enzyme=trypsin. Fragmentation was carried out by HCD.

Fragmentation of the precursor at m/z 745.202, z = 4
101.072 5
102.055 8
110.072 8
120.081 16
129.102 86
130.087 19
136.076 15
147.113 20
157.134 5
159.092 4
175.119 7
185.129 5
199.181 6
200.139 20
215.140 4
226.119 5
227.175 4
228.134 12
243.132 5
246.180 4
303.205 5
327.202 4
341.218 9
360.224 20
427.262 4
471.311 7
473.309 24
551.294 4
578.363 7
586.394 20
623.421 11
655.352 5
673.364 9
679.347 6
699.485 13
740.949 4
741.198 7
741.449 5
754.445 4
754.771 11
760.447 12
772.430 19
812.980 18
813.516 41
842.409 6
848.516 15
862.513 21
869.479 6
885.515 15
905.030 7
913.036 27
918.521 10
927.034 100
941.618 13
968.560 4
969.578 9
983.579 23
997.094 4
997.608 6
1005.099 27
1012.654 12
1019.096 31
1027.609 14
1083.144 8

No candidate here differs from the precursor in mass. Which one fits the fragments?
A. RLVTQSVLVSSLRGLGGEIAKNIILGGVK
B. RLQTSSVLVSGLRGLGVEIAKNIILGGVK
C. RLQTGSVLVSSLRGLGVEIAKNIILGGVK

B fits best.

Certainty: 99%
Peak identities:
- 101.072: Imm-Q
- 102.055: Imm-E
- 129.102: y1-H2O
- 130.087: y1-NH3
- 147.113: y1
- 157.134: IA-CO internal
- 185.129: IA internal
- 199.181: II-CO internal
- 200.139: AK internal
- 215.140: EI-CO internal
- 227.175: II internal
- 228.134: NI internal
- 243.132: EI internal
- 246.180: y2
- 303.205: y3
- 327.202: GLGV internal
- 341.218: NII internal
- 360.224: y4
- 471.311: y9++
- 473.309: y5
- 586.394: y6
- 655.352: b6-H2O
- 673.364: b6
- 740.949: precursor-NH3++++
- 741.198: precursor-NH3++++ isotope
- 741.449: precursor-NH3++++ 2nd isotope
- 760.447: b22+++
- 772.430: b7
- 812.980: b16++
- 813.516: y8
- 862.513: b17++
- 885.515: b8
- 918.521: b18-NH3++
- 927.034: b18++
- 941.618: y9
- 983.579: b19++
- 997.608: y20++
- 1012.654: y10
- 1019.096: b20++
- 1083.144: b21++